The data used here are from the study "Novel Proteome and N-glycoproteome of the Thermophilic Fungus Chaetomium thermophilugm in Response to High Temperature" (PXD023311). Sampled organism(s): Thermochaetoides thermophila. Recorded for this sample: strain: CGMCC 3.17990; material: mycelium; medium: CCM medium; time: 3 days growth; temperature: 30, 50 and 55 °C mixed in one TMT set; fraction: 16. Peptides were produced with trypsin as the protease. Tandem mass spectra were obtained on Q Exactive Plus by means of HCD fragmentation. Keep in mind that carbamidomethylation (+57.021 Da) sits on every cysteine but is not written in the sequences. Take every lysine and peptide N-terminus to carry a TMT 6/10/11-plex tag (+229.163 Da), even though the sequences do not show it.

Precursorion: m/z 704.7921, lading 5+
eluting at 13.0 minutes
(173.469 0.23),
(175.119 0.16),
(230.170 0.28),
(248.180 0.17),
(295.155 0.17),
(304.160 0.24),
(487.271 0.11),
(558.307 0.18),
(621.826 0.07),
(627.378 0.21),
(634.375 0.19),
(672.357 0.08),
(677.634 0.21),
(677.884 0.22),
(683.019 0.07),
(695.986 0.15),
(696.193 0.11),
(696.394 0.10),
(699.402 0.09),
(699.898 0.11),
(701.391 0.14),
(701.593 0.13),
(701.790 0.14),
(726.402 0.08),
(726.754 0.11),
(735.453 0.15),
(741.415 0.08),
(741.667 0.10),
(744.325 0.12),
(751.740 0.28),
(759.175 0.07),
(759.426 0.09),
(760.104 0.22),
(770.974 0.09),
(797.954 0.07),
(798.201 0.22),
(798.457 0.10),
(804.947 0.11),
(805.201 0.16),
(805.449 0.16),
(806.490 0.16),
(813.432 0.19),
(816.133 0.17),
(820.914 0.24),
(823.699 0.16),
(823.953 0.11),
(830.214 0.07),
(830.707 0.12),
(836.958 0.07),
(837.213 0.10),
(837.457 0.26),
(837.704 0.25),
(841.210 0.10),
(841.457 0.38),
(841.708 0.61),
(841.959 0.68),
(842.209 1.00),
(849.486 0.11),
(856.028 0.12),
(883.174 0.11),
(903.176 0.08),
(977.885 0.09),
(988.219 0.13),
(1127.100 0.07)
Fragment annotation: y1 at 175.12, intact tag at 230.17, y4(2+) at 295.16, y2 at 304.16, b2 at 487.27, b3 at 558.31, y11(2+) at 621.83, b12(3+) at 627.38, b8(2+) at 634.38, y12(2+) at 672.36, precursor-17(5+) at 701.39, precursor-17(5+) 13C at 701.59, precursor-17(5+) 13C2 at 701.79, b5 at 726.40, y6-17 at 744.33, y19(3+) at 751.74, b16(3+) at 760.10, b6 at 813.43, b18(3+) at 816.13, y15(2+) at 820.91, y21(3+) at 903.18, b23(3+) at 977.89, y24(3+) at 988.22, y19(2+) at 1127.10
Ranked matches:
- QEAPASPKPASKPAETPAVTLGN(+0.98)REER, 0.85
Mods: deamidation on N23
Formula: C144[13C]12H258N39[15N]3O49
Calculated mass: 3518.9301 Da
From protein: dihydrolipoyllysine-residue succinyltransferase (CTHT_0048180, G0SAX9)
Organism: Chaetomium thermophilum
Precursor neutral mass: 3518.924 Da
Order taken from the database: Q1-E2, P4-A5, P7-K8, P9-K12, P13-E15, P17-A18, V19-N23, R24-E25